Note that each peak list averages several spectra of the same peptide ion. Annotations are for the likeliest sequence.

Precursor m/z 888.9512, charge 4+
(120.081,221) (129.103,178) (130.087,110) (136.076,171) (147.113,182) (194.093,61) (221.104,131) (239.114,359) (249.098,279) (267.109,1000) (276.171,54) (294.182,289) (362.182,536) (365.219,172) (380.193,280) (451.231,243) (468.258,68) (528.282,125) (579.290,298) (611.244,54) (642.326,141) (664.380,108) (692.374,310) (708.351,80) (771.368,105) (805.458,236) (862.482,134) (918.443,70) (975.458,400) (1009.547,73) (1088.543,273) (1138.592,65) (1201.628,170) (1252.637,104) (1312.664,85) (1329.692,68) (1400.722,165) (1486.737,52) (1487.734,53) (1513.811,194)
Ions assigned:
267.109	b2
380.193	b3
451.231	b4
579.290	b5
692.374	b6
805.458	b7
862.482	b8
1009.547	b9
1138.592	b10
1252.637	b11
708.351	b12²⁺
1486.737	b13
249.098	b2-H2O
362.182	b3-H2O
239.114	a2
664.380	a6
276.171	internal-FK
120.081	imm. F
136.076	imm. Y
1487.734	b13 13C
Putative peptide: HELAQLLGFENYAFKSLATKMAENPQQVLDF - 90%
Molecular formula: C162H246N40O48S | Bond coverage: 12 of 30 | Source protein: Oligopeptidase A (prlC, P27298) | Position in protein: 267-297 | Organism: Escherichia coli

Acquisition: Species sampled: Escherichia coli. Note that fragmentation was by HCD.